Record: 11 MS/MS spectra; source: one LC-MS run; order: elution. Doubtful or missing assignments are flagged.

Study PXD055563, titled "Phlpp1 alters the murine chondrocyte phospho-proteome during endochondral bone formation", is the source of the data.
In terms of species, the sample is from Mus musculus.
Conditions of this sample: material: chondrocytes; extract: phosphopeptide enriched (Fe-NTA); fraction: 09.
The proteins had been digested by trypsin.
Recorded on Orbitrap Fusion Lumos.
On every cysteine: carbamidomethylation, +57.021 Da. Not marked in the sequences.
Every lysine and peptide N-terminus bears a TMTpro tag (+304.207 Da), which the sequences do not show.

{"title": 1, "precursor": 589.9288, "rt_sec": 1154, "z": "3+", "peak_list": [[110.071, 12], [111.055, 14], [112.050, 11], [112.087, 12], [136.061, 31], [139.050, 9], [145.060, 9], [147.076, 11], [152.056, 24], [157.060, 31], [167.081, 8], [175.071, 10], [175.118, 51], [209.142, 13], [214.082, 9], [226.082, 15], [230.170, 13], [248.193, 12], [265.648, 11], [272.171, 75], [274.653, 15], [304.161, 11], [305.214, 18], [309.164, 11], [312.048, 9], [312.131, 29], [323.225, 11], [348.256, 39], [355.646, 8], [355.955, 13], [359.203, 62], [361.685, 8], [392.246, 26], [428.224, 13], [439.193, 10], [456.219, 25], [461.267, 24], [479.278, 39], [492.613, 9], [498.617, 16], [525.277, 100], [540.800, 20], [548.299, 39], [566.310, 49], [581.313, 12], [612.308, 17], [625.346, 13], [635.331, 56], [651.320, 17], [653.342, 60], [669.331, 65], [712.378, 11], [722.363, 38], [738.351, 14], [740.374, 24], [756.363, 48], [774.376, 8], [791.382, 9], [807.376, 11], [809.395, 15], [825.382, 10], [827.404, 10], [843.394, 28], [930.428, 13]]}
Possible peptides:
  SSSSSSSSGSPS[Phospho]PSR (confidence 0.98)
Chemical formula: C59[13C]7H112N19[15N]2O33P
Calculated monoisotopic mass: 1766.7645 Da
Intensity explained: 64%
Bond coverage: 10 of 14
Neutral mass: 1766.765 Da
Residues whose order the peaks leave open: S7-G9, P11-S12, P13-S14
Marked peaks: 112.087 immonium R-NH3, 145.060 int. SG, 147.076 int. SS-CO, 157.060 int. SS-H2O, 175.071 int. SS, 175.118 y1, 305.214 whole tag, 312.131 y5 2+, 355.646 y6 2+, 359.203 y3, 392.246 b1, 428.224 y4-H3PO4, 461.267 b2-H2O, 479.278 b2, 525.277 y5-H3PO4, 548.299 b3-H2O, 566.310 b3, 612.308 y6-H3PO4, 625.346 a4, 635.331 b4-H2O, 653.342 b4, 669.331 y7-H3PO4, 712.378 a5, 722.363 b5-H2O, 740.374 b5, 756.363 y8-H3PO4, 809.395 b6-H2O, 827.404 b6, 843.394 y9-H3PO4, 930.428 y10-H3PO4

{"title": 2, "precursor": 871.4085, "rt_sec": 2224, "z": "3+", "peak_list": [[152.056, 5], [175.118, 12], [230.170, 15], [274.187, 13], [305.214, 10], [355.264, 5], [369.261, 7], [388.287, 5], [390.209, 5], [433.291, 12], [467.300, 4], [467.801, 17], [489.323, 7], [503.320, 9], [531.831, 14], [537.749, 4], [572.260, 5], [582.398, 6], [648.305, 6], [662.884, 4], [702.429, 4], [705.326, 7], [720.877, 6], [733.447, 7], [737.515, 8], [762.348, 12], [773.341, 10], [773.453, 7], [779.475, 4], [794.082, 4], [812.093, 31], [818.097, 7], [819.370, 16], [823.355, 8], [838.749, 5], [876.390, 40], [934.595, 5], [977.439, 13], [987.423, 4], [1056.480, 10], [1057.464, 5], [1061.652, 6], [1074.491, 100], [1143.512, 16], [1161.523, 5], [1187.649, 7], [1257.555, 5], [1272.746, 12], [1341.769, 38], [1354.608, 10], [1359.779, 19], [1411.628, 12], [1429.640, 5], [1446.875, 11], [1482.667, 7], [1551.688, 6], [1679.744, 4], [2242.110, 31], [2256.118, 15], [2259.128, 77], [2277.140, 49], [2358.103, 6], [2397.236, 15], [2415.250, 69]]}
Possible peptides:
  KQS[Phospho]AGPNS[Phospho]PTGGGGGGGSGGTR (confidence 0.99)
Chemical formula: C87[13C]14H170N30[15N]4O42P2
Calculated monoisotopic mass: 2611.2038 Da
Intensity explained: 42%
Bond coverage: 11 of 21
Neutral mass: 2611.204 Da
Residues whose order the peaks leave open: S3-S8, G15-S18, G19-T21
Marked peaks: 175.118 y1, 305.214 whole tag, 369.261 b1 2+, 390.209 y4, 433.291 b2 2+, 467.801 b3-H3PO4 2+, 503.320 b4-H3PO4 2+, 531.831 b5-H3PO4 2+, 537.749 y14 2+, 572.260 y15-H3PO4 2+, 648.305 y8, 705.326 y9, 720.877 b8-H3PO4 2+, 737.515 b1, 762.348 y10, 819.370 y11, 838.749 precursor-H3PO4 3+, 876.390 y12, 934.595 b3-H3PO4, 977.439 y13, 1056.480 y14-H2O, 1057.464 y14-NH3, 1074.491 y14, 1143.512 y15-H3PO4, 1257.555 y16-H3PO4, 1354.608 y17-H3PO4, 1411.628 y18-H3PO4, 1482.667 y19-H3PO4

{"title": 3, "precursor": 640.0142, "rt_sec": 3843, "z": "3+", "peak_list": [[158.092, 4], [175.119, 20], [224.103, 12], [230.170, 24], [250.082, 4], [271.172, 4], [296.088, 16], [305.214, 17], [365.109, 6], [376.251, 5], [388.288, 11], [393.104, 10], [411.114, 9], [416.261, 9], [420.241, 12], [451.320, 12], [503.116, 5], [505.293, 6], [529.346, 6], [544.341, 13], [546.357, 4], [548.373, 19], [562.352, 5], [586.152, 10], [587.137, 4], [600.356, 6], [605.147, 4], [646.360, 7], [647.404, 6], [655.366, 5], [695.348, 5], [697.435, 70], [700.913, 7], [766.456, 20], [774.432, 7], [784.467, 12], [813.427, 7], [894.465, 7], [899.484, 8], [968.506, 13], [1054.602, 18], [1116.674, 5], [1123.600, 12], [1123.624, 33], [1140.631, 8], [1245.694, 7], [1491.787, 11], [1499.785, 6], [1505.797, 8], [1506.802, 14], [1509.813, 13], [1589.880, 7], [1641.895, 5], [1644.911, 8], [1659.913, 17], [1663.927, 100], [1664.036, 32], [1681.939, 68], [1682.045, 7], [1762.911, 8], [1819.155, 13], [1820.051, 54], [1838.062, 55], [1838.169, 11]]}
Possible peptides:
  DKSDS[Phospho]PAIQLR (confidence 0.90)
  DKS[Phospho]DSPAIQLR (confidence 0.10)
Chemical formula: C67[13C]14H139N18[15N]4O28P
Calculated monoisotopic mass: 1917.0218 Da
Intensity explained: 24%
Bond coverage: 6 of 10
Neutral mass: 1917.021 Da
Residues whose order the peaks leave open: K2-D4, P6-A7, Q9-L10
Marked peaks for the first candidate: 158.092 y1-NH3, 175.119 y1, 305.214 whole tag, 416.261 y3, 420.241 b1, 529.346 y4, 646.360 b7-H3PO4 2+, 695.348 b7 2+, 697.435 y6, 700.913 y10-H3PO4 2+, 766.456 y7-H3PO4, 1054.602 b4, 1123.624 b5-H3PO4

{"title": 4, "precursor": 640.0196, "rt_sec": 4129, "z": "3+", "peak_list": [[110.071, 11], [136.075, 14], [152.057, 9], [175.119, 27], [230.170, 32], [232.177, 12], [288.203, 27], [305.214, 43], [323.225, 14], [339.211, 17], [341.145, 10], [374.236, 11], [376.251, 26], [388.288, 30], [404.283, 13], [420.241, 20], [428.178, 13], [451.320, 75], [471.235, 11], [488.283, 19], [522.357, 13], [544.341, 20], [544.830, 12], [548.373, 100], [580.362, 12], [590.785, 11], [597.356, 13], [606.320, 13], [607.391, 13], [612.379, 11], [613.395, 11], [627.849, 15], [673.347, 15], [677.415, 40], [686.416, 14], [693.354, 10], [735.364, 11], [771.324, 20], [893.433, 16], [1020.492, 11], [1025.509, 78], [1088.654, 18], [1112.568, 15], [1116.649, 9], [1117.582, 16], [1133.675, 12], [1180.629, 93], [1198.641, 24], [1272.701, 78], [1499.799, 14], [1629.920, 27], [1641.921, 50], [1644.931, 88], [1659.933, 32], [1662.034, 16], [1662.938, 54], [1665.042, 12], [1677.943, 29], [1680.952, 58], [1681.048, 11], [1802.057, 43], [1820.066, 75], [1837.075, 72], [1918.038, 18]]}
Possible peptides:
  APRPFGSVSS[Phospho]PK (confidence 0.75)
  APRPFGSVS[Phospho]SPK (confidence 0.15)
Neutral mass: 1917.037 Da
Marked peaks for the first candidate: 305.214 whole tag, 376.251 b1, 451.320 y1, 548.373 y2, 612.379 b3-NH3, 1088.654 a8, 1116.649 b8, 1272.701 b10-H3PO4, 1918.038 precursor

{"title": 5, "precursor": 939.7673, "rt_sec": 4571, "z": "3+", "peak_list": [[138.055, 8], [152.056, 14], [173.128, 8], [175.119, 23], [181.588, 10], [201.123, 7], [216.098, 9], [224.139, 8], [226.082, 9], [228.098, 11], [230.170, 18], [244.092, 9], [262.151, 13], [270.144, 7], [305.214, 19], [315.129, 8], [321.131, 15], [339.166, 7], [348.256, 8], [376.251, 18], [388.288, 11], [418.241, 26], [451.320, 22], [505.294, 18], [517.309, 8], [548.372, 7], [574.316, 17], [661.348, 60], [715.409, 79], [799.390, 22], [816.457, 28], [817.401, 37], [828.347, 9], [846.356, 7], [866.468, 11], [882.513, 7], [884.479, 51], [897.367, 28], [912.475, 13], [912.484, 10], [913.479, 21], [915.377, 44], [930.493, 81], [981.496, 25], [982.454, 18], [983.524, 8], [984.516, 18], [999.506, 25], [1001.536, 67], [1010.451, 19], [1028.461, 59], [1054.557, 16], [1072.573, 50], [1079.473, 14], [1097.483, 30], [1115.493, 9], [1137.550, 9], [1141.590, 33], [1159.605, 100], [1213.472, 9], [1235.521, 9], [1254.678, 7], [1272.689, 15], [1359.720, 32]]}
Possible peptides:
  AES[Phospho]SSS[Phospho]ISSSASLSAANTPTVGVSR (confidence 0.80)
  AESS[Phospho]SS[Phospho]ISSSASLSAANTPTVGVSR (confidence 0.05)
  AES[Phospho]SS[Phospho]SISSSASLSAANTPTVGVSR (confidence 0.05)
Neutral mass: 2816.280 Da
Marked peaks for the first candidate: 173.128 int. IS-CO, 175.119 y1, 201.123 int. IS, 216.098 int. NT, 262.151 y2, 305.214 whole tag, 348.256 a1, 376.251 b1, 418.241 y4, 505.294 b2, 517.309 y5, 574.316 b3-H3PO4, 661.348 b4-H3PO4, 715.409 y7, 816.457 y8, 828.347 b5-H2O, 846.356 b5, 912.484 y9-H2O, 913.479 y9-NH3, 915.377 b6-H3PO4, 930.493 y9, 983.524 y10-H2O, 984.516 y10-NH3, 1001.536 y10, 1028.461 b7-H3PO4, 1054.557 y11-H2O, 1072.573 y11, 1115.493 b8-H3PO4, 1141.590 y12-H2O, 1159.605 y12, 1213.472 b8, 1254.678 y13-H2O, 1272.689 y13, 1359.720 y14

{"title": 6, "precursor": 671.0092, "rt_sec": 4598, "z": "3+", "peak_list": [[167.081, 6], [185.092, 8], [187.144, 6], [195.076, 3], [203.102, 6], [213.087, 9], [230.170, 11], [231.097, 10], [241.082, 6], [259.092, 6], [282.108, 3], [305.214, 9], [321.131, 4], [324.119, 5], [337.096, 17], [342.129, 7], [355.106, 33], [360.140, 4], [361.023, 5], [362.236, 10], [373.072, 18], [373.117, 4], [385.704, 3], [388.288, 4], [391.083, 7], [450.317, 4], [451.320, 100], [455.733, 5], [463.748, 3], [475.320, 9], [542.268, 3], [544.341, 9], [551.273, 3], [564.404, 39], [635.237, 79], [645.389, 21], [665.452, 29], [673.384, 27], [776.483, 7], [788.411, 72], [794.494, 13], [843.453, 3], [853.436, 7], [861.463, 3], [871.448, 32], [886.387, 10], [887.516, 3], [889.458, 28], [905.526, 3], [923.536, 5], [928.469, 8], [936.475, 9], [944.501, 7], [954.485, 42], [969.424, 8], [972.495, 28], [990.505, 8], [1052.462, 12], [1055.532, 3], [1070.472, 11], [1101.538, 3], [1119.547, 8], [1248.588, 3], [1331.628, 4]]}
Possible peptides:
  GLS[Phospho]EDTTEETLK (confidence 0.99)
Chemical formula: C70[13C]14H142N15[15N]4O34P
Calculated monoisotopic mass: 2010.0055 Da
Intensity explained: 53%
Bond coverage: 8 of 11
Neutral mass: 2010.006 Da
Residues whose order the peaks leave open: S3-D5
Marked peaks: 185.092 int. TT-H2O, 203.102 int. TT, 213.087 int. TE-H2O, 231.097 int. TE, 241.082 int. EE-H2O, 259.092 int. EE, 305.214 whole tag, 342.129 int. TEE-H2O, 360.140 int. TEE, 362.236 b1, 451.320 y1, 475.320 b2, 544.341 b3-H3PO4, 564.404 y2, 665.452 y3, 673.384 b4-H3PO4, 776.483 y4-H2O, 788.411 b5-H3PO4, 794.494 y4, 886.387 b5, 889.458 b6-H3PO4, 905.526 y5-H2O, 923.536 y5, 969.424 b6-H2O, 990.505 b7-H3PO4, 1070.472 b7-H2O, 1119.547 b8-H3PO4, 1248.588 b9-H3PO4

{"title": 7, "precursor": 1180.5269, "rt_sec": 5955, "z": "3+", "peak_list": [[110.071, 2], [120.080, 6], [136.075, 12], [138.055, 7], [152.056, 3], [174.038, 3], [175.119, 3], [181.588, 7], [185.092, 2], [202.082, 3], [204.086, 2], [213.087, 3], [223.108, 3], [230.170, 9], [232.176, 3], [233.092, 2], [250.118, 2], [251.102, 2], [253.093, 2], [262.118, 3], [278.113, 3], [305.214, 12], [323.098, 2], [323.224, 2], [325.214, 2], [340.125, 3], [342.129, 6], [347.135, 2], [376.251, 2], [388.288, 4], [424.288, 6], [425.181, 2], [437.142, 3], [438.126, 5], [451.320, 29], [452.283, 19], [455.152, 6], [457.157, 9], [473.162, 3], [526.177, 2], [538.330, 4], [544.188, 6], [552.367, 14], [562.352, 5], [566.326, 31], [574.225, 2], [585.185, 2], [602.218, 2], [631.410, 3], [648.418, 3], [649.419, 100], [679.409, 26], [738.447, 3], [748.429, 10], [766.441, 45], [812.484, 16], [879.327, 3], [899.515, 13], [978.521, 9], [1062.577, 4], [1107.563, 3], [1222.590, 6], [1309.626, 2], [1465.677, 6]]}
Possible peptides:
  FNISPDEDSS[Phospho]SYSSNSDFNYSYPTK (confidence 0.25)
  FNISPDEDSSS[Phospho]YSSNSDFNYSYPTK (confidence 0.25)
  FNISPDEDSSSYSSNS[Phospho]DFNYSYPTK (confidence 0.15)
  FNISPDEDSSSYS[Phospho]SNSDFNYSYPTK (confidence 0.15)
Neutral mass: 3538.559 Da
Marked peaks for the first candidate: 120.080 immonium F, 136.075 immonium Y, 185.092 int. SP, 202.082 int. SN, 213.087 int. PD, 223.108 int. SY-CO, 233.092 int. SY-H2O, 250.118 int. NY-CO, 251.102 int. SY, 262.118 int. FN, 278.113 int. NY, 305.214 whole tag, 325.214 y3 2+, 342.129 int. PDE, 424.288 a1, 425.181 int. FNY, 451.320 y1, 452.283 b1, 457.157 int. PDED, 538.330 a2, 544.188 int. PDEDS, 552.367 y2, 566.326 b2, 631.410 y3-H2O, 649.419 y3, 679.409 b3, 738.447 a4, 748.429 b4-H2O, 766.441 b4, 812.484 y4, 899.515 y5, 978.521 b6, 1062.577 y6, 1107.563 b7, 1222.590 b8, 1309.626 b9, 1465.677 b11-H3PO4

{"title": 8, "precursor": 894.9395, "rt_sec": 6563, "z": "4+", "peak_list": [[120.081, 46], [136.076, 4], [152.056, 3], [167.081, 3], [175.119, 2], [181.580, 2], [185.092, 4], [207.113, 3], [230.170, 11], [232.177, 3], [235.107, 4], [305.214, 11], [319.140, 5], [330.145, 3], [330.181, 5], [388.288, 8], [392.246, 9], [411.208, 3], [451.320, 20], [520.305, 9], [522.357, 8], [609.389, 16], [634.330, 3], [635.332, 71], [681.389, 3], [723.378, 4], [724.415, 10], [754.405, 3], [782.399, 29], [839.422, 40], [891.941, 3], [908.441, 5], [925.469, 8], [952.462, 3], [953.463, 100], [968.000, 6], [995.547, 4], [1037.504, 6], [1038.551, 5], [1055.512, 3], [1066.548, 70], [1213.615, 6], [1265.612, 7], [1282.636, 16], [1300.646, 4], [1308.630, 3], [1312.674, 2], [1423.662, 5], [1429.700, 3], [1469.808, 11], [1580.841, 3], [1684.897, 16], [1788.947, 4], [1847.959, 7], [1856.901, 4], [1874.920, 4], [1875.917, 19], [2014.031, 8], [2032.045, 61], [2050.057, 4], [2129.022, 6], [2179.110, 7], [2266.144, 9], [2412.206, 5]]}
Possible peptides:
  SQDFGNLFSFPSYSQKS[Phospho]EDDSAK (confidence 0.55)
  SQDFGNLFSFPSYS[Phospho]QKSEDDSAK (confidence 0.40)
Neutral mass: 3575.729 Da
Marked peaks for the first candidate: 120.081 immonium F, 136.076 immonium Y, 167.081 int. PS-H2O, 185.092 int. PS, 207.113 int. FS-CO, 235.107 int. FS, 305.214 whole tag, 319.140 int. FGN, 392.246 b1, 451.320 y1, 520.305 b2, 522.357 y2, 609.389 y3, 635.332 b3, 724.415 y4, 754.405 a4, 782.399 b4, 839.422 b5, 891.941 y10 2+, 925.469 a6, 953.463 b6, 968.000 y12-H3PO4 2+, 995.547 int. PSYSQK, 1037.504 y7-H3PO4, 1038.551 a7, 1066.548 b7, 1213.615 b8, 1282.636 b9-H2O, 1300.646 b9, 1429.700 b10-H2O, 1469.808 y8-H3PO4, 1684.897 y10-H3PO4, 1847.959 y11-H3PO4, 2032.045 y13-H3PO4, 2179.110 y14-H3PO4, 2266.144 y15-H3PO4

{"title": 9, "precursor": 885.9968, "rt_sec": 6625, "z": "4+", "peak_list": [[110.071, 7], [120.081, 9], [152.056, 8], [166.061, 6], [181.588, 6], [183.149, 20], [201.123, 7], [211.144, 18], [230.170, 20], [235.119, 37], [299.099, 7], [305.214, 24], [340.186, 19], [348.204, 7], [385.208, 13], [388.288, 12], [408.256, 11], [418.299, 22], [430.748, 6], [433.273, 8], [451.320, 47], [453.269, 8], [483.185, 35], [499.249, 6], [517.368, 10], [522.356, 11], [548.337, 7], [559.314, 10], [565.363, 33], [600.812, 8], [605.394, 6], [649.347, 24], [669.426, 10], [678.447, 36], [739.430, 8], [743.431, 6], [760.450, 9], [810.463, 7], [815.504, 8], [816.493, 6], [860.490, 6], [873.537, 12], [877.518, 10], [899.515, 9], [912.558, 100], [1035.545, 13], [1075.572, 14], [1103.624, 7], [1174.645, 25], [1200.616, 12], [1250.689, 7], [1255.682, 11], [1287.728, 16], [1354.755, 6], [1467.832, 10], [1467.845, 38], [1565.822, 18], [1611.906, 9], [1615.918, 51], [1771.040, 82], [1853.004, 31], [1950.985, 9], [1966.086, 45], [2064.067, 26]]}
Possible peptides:
  QGS[Phospho]FTIDKPSSNIPIELIPHINK (confidence 0.90)
  QGSFT[Phospho]IDKPSSNIPIELIPHINK (confidence 0.10)
Chemical formula: C139[13C]21H262N33[15N]6O47P
Calculated monoisotopic mass: 3539.9575 Da
Intensity explained: 53%
Bond coverage: 9 of 22
Neutral mass: 3539.958 Da
Residues whose order the peaks leave open: G2-K8, P9-N12, P14-I18
Marked peaks for the first candidate: 110.071 immonium H, 120.081 immonium F, 183.149 int. IP-CO, 211.144 int. IP, 235.119 int. PH, 305.214 whole tag, 340.186 int. PIE, 348.204 int. IPH, 408.256 y4 2+, 433.273 b1, 451.320 y1, 453.269 int. IPIE, 499.249 int. PSSNI, 548.337 y2-NH3, 559.314 b3-H3PO4, 565.363 y2, 678.447 y3, 815.504 y4, 912.558 y5, 1035.545 b7-H3PO4, 1467.845 b8-H3PO4, 1565.822 b8, 1853.004 b12-H3PO4, 1950.985 b12, 1966.086 b13-H3PO4, 2064.067 b13

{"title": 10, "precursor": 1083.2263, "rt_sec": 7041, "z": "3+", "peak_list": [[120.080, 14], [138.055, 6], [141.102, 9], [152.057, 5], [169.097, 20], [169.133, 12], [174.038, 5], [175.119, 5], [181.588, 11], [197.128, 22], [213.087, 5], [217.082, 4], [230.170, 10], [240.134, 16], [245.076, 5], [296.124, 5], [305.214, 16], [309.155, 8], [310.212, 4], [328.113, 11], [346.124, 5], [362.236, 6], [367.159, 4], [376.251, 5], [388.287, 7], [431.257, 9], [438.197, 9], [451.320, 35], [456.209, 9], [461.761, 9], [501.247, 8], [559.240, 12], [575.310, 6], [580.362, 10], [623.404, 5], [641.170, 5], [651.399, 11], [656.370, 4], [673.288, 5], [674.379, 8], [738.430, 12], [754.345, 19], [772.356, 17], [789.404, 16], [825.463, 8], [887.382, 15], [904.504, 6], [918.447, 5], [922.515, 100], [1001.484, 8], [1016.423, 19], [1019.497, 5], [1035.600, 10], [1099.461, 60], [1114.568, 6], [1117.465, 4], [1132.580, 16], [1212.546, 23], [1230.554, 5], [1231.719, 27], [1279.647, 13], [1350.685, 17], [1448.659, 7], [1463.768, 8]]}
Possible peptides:
  GS[Phospho]GSVDETLFALPAASEPVIPSSAEK (confidence 0.95)
Chemical formula: C128[13C]14H230N29[15N]4O50P
Calculated monoisotopic mass: 3246.6558 Da
Intensity explained: 83%
Bond coverage: 16 of 25
Neutral mass: 3246.657 Da
Residues whose order the peaks leave open: S2-S4, F10-A11, L12-E17, P18-V19
Marked peaks: 120.080 immonium F, 141.102 int. PA-CO, 169.097 int. PA, 169.133 int. PV-CO, 197.128 int. PV, 217.082 int. SE, 240.134 int. PAA, 245.076 int. DE, 305.214 whole tag, 310.212 int. PVI, 328.113 int. DET-H2O, 346.124 int. DET, 362.236 b1, 431.257 b2-H3PO4, 451.320 y1, 456.209 int. PAASE, 461.761 y6 2+, 575.310 b4-H3PO4, 580.362 y2, 651.399 y3, 673.288 b4, 674.379 b5-H3PO4, 738.430 y4, 754.345 b5-H2O, 772.356 b5, 789.404 b6-H3PO4, 825.463 y5, 887.382 b6, 904.504 y6-H2O, 918.447 b7-H3PO4, 922.515 y6, 1016.423 b7, 1019.497 b8-H3PO4, 1035.600 y7, 1099.461 b8-H2O, 1117.465 b8, 1132.580 b9-H3PO4, 1212.546 b9-H2O, 1230.554 b9, 1231.719 y9, 1279.647 b10-H3PO4, 1350.685 b11-H3PO4, 1448.659 b11, 1463.768 b12-H3PO4

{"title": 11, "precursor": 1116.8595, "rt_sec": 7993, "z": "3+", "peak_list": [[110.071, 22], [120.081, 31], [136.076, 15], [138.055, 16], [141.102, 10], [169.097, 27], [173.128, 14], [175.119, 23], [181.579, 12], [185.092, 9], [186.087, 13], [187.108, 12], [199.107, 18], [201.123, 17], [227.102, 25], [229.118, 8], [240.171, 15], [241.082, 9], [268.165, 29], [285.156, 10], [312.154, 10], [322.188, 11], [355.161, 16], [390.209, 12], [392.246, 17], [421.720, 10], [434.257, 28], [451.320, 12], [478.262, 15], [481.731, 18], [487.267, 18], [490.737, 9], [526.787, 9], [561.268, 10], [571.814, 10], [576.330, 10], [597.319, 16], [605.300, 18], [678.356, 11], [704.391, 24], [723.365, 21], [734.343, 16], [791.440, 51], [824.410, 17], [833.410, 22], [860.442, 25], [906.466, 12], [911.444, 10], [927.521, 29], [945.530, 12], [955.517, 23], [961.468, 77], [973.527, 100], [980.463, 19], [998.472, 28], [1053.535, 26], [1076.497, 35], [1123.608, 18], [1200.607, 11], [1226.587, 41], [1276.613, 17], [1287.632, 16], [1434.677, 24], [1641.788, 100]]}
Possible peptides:
  EYGSTS[Phospho]SIDVQGVPEQSFFDILNEFR (confidence 0.40)
  EYGSTSS[Phospho]IDVQGVPEQSFFDILNEFR (confidence 0.30)
  EYGS[Phospho]TSSIDVQGVPEQSFFDILNEFR (confidence 0.20)
  EYGST[Phospho]SSIDVQGVPEQSFFDILNEFR (confidence 0.05)
Neutral mass: 3347.557 Da
Marked peaks for the first candidate: 120.081 immonium F, 136.076 immonium Y, 175.119 y1, 285.156 int. VQG, 322.188 y2, 355.161 int. PEQ, 434.257 b1, 597.319 b2, 678.356 y5, 723.365 b4-H2O, 791.440 y6, 824.410 b5-H2O, 906.466 y7, 911.444 b6-H3PO4, 998.472 b7-H3PO4, 1053.535 y8, 1200.607 y9, 1226.587 b9-H3PO4, 1287.632 y10, 1641.788 y13